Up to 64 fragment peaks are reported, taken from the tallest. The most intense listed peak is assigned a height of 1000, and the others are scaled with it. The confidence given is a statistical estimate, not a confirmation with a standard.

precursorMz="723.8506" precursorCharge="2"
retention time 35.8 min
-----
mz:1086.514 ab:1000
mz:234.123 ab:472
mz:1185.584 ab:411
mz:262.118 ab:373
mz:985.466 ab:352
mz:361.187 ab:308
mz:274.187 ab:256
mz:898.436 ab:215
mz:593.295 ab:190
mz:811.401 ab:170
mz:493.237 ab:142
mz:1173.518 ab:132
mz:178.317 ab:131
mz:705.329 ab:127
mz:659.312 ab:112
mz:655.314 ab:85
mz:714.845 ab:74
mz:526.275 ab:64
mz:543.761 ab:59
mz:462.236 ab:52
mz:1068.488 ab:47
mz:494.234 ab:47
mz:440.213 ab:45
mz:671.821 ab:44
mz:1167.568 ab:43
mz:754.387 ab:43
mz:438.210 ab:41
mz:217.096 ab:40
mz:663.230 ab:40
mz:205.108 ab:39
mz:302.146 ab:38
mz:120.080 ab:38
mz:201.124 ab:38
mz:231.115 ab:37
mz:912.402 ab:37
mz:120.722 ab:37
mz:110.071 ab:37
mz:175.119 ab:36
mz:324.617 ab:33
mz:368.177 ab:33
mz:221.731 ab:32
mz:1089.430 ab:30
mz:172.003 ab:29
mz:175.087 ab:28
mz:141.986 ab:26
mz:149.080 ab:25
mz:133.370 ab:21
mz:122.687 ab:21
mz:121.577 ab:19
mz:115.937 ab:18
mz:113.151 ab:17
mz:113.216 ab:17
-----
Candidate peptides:
1. NFVTSSGVEHDVR [confident]
Theoretical neutral mass: 1445.6899 Da
Explained intensity: 79%
Backbone bonds with an ion: 10 of 12
Stretches of unproven order: N1-F2, H10-D11
Annotation: 175.119 = y1; 274.187 = y2; 526.275 = y4; 655.314 = y5; 754.387 = y6; 811.401 = y7; 898.436 = y8; 985.466 = y9; 493.237 = y9++; 1086.514 = y10; 543.761 = y10++; 1185.584 = y11; 593.295 = y11++; 262.118 = b2; 361.187 = b3; 462.236 = b4; 1173.518 = b11; 1167.568 = y11-H2O; 234.123 = a2; 714.845 = precursor-H2O++; 201.124 = VT internal; 110.071 = immonium H; 120.080 = immonium F

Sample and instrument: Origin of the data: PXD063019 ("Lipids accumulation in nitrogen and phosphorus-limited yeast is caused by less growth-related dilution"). Organisms in this study: Yarrowia lipolytica and Rhodotorula toruloides. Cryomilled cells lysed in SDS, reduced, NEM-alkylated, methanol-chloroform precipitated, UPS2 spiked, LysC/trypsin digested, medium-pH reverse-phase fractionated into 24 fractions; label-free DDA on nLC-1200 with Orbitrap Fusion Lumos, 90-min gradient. Experimental condition: strain: IFO0880; material: cells; method: label-free data-dependent acquisition, Orbitrap Fusion Lumos. Digest: trypsin. The method of fragmentation was HCD.